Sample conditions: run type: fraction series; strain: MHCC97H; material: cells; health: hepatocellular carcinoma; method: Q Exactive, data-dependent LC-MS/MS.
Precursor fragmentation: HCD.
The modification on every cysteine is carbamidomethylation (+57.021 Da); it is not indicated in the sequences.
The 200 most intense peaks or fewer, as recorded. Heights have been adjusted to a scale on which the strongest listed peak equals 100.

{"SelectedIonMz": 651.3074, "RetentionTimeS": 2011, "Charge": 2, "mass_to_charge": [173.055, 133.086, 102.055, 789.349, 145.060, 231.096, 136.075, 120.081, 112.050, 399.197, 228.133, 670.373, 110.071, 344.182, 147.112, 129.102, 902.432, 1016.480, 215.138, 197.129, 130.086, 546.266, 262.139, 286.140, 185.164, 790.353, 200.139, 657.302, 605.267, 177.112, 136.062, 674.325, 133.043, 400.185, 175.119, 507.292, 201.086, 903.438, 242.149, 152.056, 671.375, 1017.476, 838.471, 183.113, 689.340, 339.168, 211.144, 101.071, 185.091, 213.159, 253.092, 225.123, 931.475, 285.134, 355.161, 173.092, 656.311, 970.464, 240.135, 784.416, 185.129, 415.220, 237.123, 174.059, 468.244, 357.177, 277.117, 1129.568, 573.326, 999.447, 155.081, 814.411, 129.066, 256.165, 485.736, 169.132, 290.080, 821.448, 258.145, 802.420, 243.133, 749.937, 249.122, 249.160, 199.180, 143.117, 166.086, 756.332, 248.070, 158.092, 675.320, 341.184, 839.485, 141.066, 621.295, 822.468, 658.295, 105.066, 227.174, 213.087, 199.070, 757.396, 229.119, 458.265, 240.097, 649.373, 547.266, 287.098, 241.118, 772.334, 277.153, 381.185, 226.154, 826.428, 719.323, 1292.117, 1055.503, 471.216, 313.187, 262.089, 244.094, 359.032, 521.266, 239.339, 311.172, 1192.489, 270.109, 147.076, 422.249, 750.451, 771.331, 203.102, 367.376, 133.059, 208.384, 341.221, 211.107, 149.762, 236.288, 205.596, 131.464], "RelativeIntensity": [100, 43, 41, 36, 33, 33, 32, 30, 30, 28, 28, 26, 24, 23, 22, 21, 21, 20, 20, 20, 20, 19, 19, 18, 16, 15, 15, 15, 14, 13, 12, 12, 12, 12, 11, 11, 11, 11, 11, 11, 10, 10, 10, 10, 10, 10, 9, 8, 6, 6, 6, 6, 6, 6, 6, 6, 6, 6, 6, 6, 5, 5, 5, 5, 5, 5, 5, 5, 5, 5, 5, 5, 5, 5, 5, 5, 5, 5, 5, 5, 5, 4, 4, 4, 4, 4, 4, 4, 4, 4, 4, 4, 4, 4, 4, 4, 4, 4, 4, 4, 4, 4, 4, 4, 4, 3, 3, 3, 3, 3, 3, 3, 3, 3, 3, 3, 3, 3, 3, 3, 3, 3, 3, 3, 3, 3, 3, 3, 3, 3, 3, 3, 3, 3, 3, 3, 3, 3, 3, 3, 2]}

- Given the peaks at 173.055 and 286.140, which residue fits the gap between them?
  The gap equals 113.085 and corresponds to leucine or isoleucine (L/I), which has a residue mass of 113.084.

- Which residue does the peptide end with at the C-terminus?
  Residue: lysine (K).

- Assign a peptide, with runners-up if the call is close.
  [+43.0058]-ELNLDQFHDK [firm]

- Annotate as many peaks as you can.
  101.071 imm Q, 102.055 imm E, 110.071 imm H, 120.081 imm F, 129.102 y1-H2O, 130.086 y1-NH3, 145.060 a1, 147.112 y1, 173.055 b1, 174.059 b1 13C, 258.145 a2, 262.139 y2, 286.140 b2, 357.177 internal LDQ, 381.185 y3-H2O, 399.197 y3, 400.185 b3, 471.216 internal NLDQ, 546.266 y4, 547.266 y4 13C, 656.311 y5-H2O, 657.302 y5-NH3, 674.325 y5, 771.331 y6-H2O, 772.334 y6-NH3, 789.349 y6, 790.353 y6 13C, 902.432 y7, 903.438 y7 13C, 999.447 y8-NH3, 1016.480 y8, 1017.476 y8 13C, 1129.568 y9

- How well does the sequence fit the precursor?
  The calculated m/z comes out at 651.3097, for an error of -3.5 ppm.